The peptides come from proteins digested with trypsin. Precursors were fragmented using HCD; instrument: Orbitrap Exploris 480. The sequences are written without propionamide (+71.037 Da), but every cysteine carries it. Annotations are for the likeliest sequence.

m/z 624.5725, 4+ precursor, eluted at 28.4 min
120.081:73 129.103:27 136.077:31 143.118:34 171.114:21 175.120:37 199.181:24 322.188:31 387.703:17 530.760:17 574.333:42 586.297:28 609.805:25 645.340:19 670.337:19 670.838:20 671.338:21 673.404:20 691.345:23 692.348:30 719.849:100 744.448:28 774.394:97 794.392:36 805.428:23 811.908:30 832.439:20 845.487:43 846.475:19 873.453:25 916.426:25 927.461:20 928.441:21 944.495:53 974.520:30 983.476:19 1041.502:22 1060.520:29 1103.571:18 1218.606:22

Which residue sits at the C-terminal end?
Arginine, symbol R.

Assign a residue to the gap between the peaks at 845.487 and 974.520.
Gap of 129.033 observed, consistent with residue mass 129.043 for glutamate (E).

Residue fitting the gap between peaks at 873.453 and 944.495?
Peak-to-peak difference 71.042; matches alanine (A), residue mass 71.037.

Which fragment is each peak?
175.12 is y1 +R; 574.33 is y5; 673.40 is y6 +V; 744.45 is y7 +A; 845.49 is y8 +T; 974.52 is y9 +E; 1103.57 is y10 +E; 1218.61 is y11 +D; 609.81 is y11^2+; 691.35 is y12^2+ +Y; 719.85 is y13^2+ +G; 811.91 is y15^2+ +AL; 645.34 is b5; 774.39 is b6 +E; 387.70 is b6^2+; 873.45 is b7 +V; 944.50 is b8 +A; 927.46 is b8-17; 143.12 is internal VA-28; 171.11 is internal VA; 120.08 is imm. F; 136.08 is imm. Y

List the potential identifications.
IRNFNEVALGYDEETAVAEAKR
P(correct): 0.99